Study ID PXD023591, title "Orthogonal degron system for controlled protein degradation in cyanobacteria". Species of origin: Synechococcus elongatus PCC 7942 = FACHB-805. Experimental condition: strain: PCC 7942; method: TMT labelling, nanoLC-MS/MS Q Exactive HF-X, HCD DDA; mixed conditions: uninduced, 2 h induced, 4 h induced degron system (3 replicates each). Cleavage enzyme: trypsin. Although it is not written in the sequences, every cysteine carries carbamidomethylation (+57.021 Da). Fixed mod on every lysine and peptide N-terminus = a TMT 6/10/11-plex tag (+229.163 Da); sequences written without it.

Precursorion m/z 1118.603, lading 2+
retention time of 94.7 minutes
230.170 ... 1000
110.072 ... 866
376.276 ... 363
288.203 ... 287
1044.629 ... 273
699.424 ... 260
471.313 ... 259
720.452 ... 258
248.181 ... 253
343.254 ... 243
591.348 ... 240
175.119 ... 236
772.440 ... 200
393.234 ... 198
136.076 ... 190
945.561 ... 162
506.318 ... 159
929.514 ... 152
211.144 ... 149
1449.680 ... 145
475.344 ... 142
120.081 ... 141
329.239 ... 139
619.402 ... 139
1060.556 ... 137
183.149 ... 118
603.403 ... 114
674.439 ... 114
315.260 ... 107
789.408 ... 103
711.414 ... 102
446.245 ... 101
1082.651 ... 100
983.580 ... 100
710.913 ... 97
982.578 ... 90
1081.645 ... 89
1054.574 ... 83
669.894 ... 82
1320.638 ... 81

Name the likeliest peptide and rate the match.
LQIDTEMMEELAQVK (99%)

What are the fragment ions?
m/z 230.17: tag ion
m/z 376.28: y1
m/z 699.42: b4
m/z 471.31: b2
m/z 343.25: b1
m/z 929.51: b6
m/z 1449.68: b10
m/z 475.34: y2
m/z 1060.56: b7
m/z 603.40: y3
m/z 674.44: y4
m/z 315.26: a1
m/z 1320.64: b9

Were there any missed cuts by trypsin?
There are none.

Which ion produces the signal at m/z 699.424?
The ion at m/z 699.424 is b4, corresponding to the first 4 residues (LQID), charge 1+.

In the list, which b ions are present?
b1, b2, b4, b6, b7, b9 and b10.

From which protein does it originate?
Signal recognition particle protein (ffh, Q55311), residues 194 to 208; the same sequence is also encoded elsewhere (other genes: 1).